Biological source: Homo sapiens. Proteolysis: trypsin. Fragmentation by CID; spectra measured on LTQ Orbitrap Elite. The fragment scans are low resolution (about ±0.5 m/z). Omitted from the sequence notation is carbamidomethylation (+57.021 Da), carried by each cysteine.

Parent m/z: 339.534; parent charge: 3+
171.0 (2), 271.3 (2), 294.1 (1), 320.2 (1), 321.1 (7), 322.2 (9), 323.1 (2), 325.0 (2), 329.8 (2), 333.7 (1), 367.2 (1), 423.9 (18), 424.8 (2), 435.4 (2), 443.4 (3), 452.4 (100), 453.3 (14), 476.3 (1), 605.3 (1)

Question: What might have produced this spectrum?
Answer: LGLKEGRPF
Est. probability: 0.99

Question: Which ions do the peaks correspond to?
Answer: b5^2 = 271.3, y7^2 = 423.9, y8-18^2 = 443.4, y8^2 = 452.4

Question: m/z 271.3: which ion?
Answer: The annotation at m/z 271.3 is b5^2, which stands for the first 5 residues (LGLKE), charge 2+.